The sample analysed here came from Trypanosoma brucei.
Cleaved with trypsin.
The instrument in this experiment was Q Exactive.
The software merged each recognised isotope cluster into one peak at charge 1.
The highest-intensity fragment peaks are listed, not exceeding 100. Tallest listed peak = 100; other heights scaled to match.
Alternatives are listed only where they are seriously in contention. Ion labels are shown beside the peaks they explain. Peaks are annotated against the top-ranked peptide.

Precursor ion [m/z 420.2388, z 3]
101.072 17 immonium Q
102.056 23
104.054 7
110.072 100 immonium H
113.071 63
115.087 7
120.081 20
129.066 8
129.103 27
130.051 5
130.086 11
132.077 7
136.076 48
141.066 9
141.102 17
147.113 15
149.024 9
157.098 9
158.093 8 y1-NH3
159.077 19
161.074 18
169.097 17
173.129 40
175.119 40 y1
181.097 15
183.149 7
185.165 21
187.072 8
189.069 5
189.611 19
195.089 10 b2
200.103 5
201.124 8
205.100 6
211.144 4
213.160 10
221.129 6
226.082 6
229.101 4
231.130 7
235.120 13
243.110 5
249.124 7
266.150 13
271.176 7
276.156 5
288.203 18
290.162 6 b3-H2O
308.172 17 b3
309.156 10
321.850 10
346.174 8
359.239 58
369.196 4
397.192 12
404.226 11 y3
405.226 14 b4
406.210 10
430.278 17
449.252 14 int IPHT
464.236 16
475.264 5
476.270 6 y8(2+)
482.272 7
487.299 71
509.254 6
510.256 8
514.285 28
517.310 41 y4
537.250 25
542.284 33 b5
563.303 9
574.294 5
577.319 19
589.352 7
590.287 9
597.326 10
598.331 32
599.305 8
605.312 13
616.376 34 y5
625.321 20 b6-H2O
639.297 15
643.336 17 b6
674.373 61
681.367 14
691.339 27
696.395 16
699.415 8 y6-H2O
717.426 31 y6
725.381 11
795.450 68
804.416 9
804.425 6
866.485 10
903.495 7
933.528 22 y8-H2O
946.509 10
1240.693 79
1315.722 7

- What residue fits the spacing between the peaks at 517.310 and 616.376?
  The gap amounts to 99.066; the matching residue is valine (V) at residue mass 99.068.

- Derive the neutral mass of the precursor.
  1257.695 Da, the result of (m/z minus 1.00728) times 3.

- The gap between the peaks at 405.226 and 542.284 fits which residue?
  The observed gap, 137.058, agrees with the residue mass of histidine (H), 137.059.

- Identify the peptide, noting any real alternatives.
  {"HGIPHTVLTQR": "almost certain"}

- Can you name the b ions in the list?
  b2, b3, b4, b5 and b6.

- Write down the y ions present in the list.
  y1, y3, y4, y5, y6 and y8.

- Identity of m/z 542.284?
  That's b5 at m/z 542.284, in other words the first 5 residues (HGIPH), charge 1+.

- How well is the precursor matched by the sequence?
  The m/z should be 420.2387 in theory, so the error is +0.3 ppm.